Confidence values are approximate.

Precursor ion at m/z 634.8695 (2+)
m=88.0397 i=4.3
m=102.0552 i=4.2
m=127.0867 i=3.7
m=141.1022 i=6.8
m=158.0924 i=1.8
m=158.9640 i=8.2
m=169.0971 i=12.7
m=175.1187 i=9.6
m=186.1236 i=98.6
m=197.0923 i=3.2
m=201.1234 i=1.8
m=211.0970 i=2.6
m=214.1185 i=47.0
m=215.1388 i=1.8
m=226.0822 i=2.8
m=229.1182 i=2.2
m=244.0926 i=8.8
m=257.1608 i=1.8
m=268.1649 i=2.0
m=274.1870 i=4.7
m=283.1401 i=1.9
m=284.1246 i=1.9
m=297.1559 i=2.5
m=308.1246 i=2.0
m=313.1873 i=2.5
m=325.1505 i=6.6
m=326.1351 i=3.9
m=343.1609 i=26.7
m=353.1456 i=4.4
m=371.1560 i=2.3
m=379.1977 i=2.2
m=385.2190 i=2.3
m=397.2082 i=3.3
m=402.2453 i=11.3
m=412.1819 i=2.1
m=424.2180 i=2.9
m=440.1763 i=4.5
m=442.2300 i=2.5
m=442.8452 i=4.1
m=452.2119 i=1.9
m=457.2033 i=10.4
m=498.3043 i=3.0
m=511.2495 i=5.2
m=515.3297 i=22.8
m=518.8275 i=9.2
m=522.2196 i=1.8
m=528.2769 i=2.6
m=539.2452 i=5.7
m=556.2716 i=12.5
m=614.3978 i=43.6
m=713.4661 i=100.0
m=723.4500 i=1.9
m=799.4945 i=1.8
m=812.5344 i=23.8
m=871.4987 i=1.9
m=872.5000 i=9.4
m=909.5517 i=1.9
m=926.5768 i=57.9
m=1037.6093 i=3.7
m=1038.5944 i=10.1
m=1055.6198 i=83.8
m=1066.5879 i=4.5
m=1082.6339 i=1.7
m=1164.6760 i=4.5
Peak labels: imm. E = 102.0552; y1-NH3 = 158.0924; y1 = 175.1187; a2 = 186.1236; b2-NH3 = 197.0923; internal VE-CO = 201.1234; b2 = 214.1185; internal EN-H2O = 226.0822; internal VE = 229.1182; internal EN = 244.0926; y2-NH3 = 257.1608; y2 = 274.1870; internal NVV = 313.1873; b3-H2O = 325.1505; b3-NH3 = 326.1351; b3 = 343.1609; y3-NH3 = 385.2190; y3 = 402.2453; b4-NH3 = 440.1763; internal VENV = 442.2300; b4 = 457.2033; y4-NH3 = 498.3043; y4 = 515.3297; a5 = 528.2769; b5-NH3 = 539.2452; b5 = 556.2716; y5 = 614.3978; y6 = 713.4661; y7 = 812.5344; y8-NH3 = 909.5517; y8 = 926.5768; y9-H2O = 1037.6093; y9-NH3 = 1038.5944; y9 = 1055.6198
Candidate: NVENVVVLQVR
Certainty: 99%
Share of listed intensity explained: 84% | Backbone bonds with an ion: 9 of 10 | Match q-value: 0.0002 | Protein: Uncharacterized protein (NVIE_003100, A0A060HCP5) | Protein positions: 109-119 | Organism: Nitrososphaera viennensis | Measured neutral mass: 1267.724 Da | Order not fixed by the main ion series: N1-V2

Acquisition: Origin (species): Nitrososphaera viennensis EN76. Sample details: strain: EN76; material: membrane fraction; medium: freshwater medium with ammonium chloride and pyruvate; setting: continuous bioreactor culture; extract: n-dodecyl-beta-D-maltoside solubilised membrane proteins, gel bands. The protein sample was treated with trypsin for digestion. Measurements were performed with Q Exactive HF as the instrument. Where isotope peaks gave a fragment's charge, it was converted to its singly charged m/z.